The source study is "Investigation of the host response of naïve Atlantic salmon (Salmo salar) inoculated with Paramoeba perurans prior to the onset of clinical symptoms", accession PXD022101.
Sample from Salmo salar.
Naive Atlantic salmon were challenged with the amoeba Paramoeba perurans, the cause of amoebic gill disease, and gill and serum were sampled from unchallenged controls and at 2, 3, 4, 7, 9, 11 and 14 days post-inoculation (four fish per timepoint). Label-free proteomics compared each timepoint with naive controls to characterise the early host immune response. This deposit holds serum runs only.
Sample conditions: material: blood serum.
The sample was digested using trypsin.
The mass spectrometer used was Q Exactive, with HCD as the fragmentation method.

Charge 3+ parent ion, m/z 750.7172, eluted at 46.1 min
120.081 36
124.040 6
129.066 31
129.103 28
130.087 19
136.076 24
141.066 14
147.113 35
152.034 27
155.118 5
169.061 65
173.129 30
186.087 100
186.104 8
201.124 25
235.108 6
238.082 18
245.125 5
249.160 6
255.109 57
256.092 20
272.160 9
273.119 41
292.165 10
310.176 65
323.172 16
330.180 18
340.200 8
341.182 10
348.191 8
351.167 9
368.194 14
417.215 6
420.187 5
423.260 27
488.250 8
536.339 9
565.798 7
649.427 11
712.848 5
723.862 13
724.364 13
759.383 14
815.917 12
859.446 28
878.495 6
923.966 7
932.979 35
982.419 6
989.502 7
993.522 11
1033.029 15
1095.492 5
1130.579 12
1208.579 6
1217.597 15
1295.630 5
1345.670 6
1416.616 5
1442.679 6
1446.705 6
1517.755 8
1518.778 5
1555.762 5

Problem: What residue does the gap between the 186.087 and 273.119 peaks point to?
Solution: The separation is 87.032, consistent with serine (S) at residue mass 87.032.

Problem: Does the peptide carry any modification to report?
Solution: Nope.

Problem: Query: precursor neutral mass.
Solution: First m/z − 1.00728, then × 3: 2249.130 Da.

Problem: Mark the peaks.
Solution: 120.08 immonium F; 129.10 y1-H2O; 130.09 y1-NH3; 136.08 immonium Y; 147.11 y1; 169.06 b2-NH3; 173.13 SL-CO internal; 186.09 b2; 201.12 SL internal; 235.11 FS internal; 245.13 a3; 255.11 b3-H2O; 256.09 b3-NH3; 272.16 SLA internal; 273.12 b3; 292.17 y2-H2O; 310.18 y2; 330.18 SLF-H2O internal; 348.19 SLF internal; 368.19 b4-H2O; 423.26 y3; 536.34 y4; 565.80 y9++; 649.43 y5; 723.86 y12++; 724.36 y12++ isotope; 759.38 y13++; 815.92 y14++; 859.45 y15++; 878.50 y7; 923.97 y16-H2O++; 932.98 y16++; 989.50 y17++; 993.52 y8; 1033.03 y18++; 1130.58 y9; 1217.60 y10; 1345.67 y11; 1446.71 y12; 1517.76 y13

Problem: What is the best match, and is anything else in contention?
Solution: GQSLFSLATQSHDNDLLLYK
Estimated confidence: 0.99